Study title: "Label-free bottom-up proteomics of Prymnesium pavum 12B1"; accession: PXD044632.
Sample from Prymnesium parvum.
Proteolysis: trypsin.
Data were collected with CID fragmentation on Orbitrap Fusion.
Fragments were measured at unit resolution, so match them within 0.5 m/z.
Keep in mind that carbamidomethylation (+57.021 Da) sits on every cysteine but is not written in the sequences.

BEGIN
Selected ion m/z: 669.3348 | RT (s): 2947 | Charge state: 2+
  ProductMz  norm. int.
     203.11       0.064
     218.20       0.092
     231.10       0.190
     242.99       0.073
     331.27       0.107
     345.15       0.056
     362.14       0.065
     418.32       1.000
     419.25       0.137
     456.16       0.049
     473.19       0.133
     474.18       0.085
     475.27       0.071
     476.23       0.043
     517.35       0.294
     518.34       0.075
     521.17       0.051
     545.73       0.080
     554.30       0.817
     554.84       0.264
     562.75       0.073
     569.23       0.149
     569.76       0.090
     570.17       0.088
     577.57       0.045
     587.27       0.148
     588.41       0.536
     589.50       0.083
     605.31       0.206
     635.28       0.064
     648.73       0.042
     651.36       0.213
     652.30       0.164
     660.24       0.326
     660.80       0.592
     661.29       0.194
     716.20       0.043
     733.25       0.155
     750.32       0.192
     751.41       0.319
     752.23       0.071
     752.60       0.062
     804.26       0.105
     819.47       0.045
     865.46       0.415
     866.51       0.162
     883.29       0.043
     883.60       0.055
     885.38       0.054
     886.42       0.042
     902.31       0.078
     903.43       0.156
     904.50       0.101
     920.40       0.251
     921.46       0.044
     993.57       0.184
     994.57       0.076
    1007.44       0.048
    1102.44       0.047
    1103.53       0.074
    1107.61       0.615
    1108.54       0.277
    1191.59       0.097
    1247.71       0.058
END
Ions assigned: {"y2": 218.20, "y3": 331.27, "y4": 418.32, "y5": 517.35, "y6": 588.41, "y7": 751.41, "y8": 865.46, "y9": 993.57, "y10": 1107.61, "y10^2+": 554.30, "b2": 231.10, "b3": 345.15, "b4": 473.19, "b5": 587.27, "b6": 750.32, "b8": 920.40, "b9": 1007.44, "b11": 1191.59, "b4-NH3": 456.16, "b5-H2O": 569.23, "b6-NH3": 733.25, "b7-NH3": 804.26, "b8-NH3": 903.43, "b10-H2O": 1102.44, "b10-NH3": 1103.53, "a2": 203.11, "parent-H2O^2+": 660.80, "y4 isotope": 419.25, "y5 isotope": 518.34, "y6 isotope": 589.50, "y7 isotope": 752.23, "y8 isotope": 866.51, "b8-NH3 isotope": 904.50, "b8 isotope": 921.46, "y9 isotope": 994.57, "y10 isotope": 1108.54}
Plausible peptides: {"TENQNYAVSLAK": "99%"}
Monoisotopic mass: 1336.6623 Da | Error: -5.4 ppm | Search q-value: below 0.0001 | Measured neutral mass: 1336.655 Da | Stretches of unproven order: T1-E2